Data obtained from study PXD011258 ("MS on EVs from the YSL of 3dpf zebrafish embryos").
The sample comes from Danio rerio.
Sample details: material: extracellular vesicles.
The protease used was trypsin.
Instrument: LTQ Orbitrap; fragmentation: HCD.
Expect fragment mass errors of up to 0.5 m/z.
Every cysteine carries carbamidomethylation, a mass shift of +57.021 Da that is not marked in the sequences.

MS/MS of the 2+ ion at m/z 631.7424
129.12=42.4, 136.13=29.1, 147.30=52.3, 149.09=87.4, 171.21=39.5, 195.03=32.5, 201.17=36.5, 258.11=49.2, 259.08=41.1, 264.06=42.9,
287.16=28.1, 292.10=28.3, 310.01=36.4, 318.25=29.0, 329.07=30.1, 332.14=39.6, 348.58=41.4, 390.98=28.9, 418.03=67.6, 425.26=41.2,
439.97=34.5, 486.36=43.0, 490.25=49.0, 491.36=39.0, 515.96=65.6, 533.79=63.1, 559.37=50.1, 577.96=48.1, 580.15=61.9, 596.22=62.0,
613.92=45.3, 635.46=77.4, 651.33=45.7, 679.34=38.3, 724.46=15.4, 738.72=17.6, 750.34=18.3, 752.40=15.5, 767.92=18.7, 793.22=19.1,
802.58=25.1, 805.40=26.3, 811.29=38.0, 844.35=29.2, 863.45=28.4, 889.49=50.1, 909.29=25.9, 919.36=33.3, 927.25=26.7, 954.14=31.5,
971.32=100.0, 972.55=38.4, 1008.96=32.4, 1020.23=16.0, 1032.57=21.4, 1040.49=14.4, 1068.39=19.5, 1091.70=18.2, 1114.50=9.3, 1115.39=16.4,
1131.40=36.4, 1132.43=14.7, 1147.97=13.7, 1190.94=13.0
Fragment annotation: 129.12 y1-H2O, 136.13 Imm-Y, 147.30 y1, 264.06 a2, 292.10 b2, 486.36 y8²⁺, 580.15 y5, 651.33 y6, 811.29 y7, 971.32 y8, 1114.50 y9-NH3, 1131.40 y9, 1132.43 y9 isotope
Possible sequences:
* MCCCAYNVGK - 99%
Modified residues: only the fixed ones
Formula: C49H79N15O16S4
Matched intensity: 23%
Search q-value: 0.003
Order not shown by the fragments: Y6-G9